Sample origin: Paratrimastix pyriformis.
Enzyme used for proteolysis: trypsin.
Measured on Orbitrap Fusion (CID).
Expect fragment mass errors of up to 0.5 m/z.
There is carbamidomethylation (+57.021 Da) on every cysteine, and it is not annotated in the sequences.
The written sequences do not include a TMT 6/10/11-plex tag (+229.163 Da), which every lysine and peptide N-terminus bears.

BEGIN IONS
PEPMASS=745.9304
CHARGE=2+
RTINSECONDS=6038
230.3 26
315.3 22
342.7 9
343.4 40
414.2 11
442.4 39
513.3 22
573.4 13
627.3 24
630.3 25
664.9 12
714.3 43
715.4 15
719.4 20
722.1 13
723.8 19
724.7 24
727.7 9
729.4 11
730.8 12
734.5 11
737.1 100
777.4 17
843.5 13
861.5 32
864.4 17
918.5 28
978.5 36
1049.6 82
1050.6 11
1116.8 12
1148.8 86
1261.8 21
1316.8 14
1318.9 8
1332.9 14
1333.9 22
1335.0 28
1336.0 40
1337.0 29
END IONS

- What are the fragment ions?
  {"573.4": "y5", "630.3": "y6", "777.4": "y7", "864.4": "y8", "978.5": "y9", "1049.6": "y10", "1148.8": "y11", "343.4": "b1", "442.4": "b2", "513.3": "b3", "627.3": "b4", "714.3": "b5", "861.5": "b6", "918.5": "b7", "1116.8": "b9", "1316.8": "b11", "843.5": "b6-H2O", "315.3": "a1", "414.2": "a2", "737.1": "parent-H2O^2", "715.4": "b5 isotope", "1050.6": "y10 isotope"}

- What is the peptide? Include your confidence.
  LVANSFGPTLSR [confident, 99%]

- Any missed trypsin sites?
  No missed sites.